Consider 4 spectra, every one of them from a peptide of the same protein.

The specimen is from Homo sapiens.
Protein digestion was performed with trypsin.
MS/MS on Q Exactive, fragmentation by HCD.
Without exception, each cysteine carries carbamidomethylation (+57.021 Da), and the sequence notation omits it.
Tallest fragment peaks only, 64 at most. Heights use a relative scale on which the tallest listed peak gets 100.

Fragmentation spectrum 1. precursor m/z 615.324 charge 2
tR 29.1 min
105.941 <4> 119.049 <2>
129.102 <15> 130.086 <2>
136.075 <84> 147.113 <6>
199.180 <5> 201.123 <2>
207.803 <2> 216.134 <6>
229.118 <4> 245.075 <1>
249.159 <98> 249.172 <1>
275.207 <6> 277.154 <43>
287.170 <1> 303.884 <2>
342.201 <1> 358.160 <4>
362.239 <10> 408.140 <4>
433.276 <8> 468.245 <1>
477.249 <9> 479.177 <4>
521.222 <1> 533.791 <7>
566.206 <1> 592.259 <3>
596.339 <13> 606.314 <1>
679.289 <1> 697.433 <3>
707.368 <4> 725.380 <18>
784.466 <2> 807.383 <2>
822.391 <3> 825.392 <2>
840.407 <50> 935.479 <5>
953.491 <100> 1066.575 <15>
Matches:
* YLLDEYASKK [very strong, 99%]
Peak identities: 129.102 y1-H2O, 130.086 y1-NH3, 136.075 Y immonium, 147.113 y1, 201.123 internal LD-CO, 216.134 internal SK, 229.118 internal LD, 245.075 internal DE, 249.159 a2, 275.207 y2, 277.154 b2, 287.170 internal ASK, 342.201 internal LLD, 358.160 internal LDE, 362.239 y3, 408.140 internal DEY, 433.276 y4, 468.245 y8-H2O(2+), 477.249 y8(2+), 479.177 internal DEYA, 521.222 internal LDEY, 533.791 y9(2+), 596.339 y5, 606.314 p-H2O(2+), 707.368 y6-H2O, 725.380 y6, 822.391 y7-H2O, 840.407 y7, 935.479 y8-H2O, 953.491 y8, 1066.575 y9

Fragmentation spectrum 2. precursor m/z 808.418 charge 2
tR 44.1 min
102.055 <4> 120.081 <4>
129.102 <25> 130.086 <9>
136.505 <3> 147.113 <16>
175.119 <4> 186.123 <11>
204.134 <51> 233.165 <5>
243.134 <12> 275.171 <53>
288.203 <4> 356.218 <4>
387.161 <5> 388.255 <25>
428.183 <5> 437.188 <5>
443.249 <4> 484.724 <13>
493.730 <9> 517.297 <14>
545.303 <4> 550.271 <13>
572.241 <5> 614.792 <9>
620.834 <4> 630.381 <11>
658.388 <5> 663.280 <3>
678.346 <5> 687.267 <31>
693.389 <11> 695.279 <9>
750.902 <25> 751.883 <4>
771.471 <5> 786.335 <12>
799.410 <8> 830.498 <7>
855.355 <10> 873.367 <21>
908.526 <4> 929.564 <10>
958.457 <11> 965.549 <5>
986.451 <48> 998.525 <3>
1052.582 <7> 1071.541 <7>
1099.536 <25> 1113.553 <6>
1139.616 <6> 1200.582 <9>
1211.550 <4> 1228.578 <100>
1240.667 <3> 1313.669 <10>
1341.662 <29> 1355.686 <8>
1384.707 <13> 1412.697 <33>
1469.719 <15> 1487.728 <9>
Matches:
* DDRGQDVSILEIAGK [very strong, 99%]
Peak identities: 102.055 E immonium, 129.102 y1-H2O, 130.086 y1-NH3, 147.113 y1, 186.123 y2-H2O, 204.134 y2, 243.134 internal LE, 275.171 y3, 356.218 internal ILE, 387.161 b3, 388.255 y4, 428.183 b8-H2O(2+), 437.188 b8(2+), 443.249 internal SILE, 484.724 b9-H2O(2+), 493.730 b9(2+), 517.297 y5, 550.271 b10(2+), 572.241 b5, 614.792 b11(2+), 630.381 y6, 687.267 b6, 693.389 y13(2+), 750.902 y14(2+), 786.335 b7, 799.410 p-H2O(2+), 830.498 y8, 855.355 b8-H2O, 873.367 b8, 929.564 y9, 958.457 a9, 986.451 b9, 1071.541 a10, 1099.536 b10, 1200.582 a11, 1211.550 b11-NH3, 1228.578 b11, 1313.669 a12, 1341.662 b12, 1384.707 a13, 1412.697 b13, 1469.719 b14

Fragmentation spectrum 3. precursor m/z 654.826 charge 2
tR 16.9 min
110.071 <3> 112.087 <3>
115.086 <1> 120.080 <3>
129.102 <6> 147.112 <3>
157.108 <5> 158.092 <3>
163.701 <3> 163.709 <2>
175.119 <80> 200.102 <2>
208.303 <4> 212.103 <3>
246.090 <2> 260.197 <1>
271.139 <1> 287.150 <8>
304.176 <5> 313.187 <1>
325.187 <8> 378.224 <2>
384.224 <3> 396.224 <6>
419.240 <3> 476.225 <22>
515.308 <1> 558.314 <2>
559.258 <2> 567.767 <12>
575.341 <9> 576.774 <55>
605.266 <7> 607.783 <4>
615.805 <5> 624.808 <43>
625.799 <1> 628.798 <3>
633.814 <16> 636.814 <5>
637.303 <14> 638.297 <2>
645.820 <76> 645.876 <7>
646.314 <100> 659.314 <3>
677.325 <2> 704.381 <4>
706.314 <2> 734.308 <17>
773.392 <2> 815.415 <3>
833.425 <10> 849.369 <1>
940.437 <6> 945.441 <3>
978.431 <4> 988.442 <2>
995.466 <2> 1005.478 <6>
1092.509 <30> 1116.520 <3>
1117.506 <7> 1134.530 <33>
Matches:
* RFRGDEEPFR [very strong, 99%]
Peak identities: 112.087 R-NH3 immonium, 120.080 F immonium, 157.108 y1-H2O, 158.092 y1-NH3, 175.119 y1, 287.150 b2-NH3, 304.176 b2, 419.240 y3, 476.225 internal FRGD, 559.258 b9-NH3(2+), 567.767 b9(2+), 576.774 y9(2+), 645.820 p-H2O(2+), 646.314 p-NH3(2+), 659.314 y5-H2O, 677.325 y5, 849.369 y7, 988.442 y8-NH3, 1005.478 y8, 1116.520 b9-H2O, 1117.506 b9-NH3, 1134.530 b9

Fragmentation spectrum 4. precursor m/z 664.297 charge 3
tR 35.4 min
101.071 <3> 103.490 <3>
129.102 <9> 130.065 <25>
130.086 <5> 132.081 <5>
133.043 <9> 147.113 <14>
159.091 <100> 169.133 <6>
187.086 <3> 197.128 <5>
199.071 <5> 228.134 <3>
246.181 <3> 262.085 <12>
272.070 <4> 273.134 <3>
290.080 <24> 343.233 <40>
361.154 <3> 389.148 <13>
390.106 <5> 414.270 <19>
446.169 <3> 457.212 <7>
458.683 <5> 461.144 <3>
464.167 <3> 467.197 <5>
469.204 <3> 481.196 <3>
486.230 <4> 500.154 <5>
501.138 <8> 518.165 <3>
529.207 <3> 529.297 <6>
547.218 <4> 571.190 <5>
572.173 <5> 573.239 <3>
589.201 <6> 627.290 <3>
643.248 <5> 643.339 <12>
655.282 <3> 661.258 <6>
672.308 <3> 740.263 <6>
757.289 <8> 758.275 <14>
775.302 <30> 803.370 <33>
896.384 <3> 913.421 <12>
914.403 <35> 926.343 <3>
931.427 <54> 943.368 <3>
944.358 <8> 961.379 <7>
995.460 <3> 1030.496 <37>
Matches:
* CEVGTNNWVQCNDAPVK [very strong, 99%]
Peak identities: 101.071 Q immonium, 129.102 y1-H2O, 130.086 y1-NH3, 133.043 a1, 147.113 y1, 159.091 W immonium, 169.133 internal PV-CO, 197.128 internal PV, 228.134 internal VQ, 246.181 y2, 262.085 a2, 272.070 b2-H2O, 290.080 b2, 343.233 y3, 361.154 a3, 389.148 b3, 390.106 internal CND, 414.270 y4, 446.169 b4, 457.212 y8-H2O(2+), 461.144 internal CNDA, 518.165 internal QCND, 529.207 b5-H2O, 529.297 y5, 547.218 b5, 643.248 b6-H2O, 643.339 y6, 661.258 b6, 757.289 b7-H2O, 758.275 b7-NH3, 775.302 b7, 803.370 y7, 913.421 y8-H2O, 914.403 y8-NH3, 931.427 y8, 943.368 b8-H2O, 944.358 b8-NH3, 961.379 b8, 1030.496 y9

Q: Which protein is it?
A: Myomesin-2 (MYOM2, P54296).

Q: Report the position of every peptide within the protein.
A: YLLDEYASKK (27-36), RFRGDEEPFR (248-257), CEVGTNNWVQCNDAPVK (422-438), DDRGQDVSILEIAGK (1204-1218).

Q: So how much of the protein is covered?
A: 52 of 1465 residues; coverage 4%.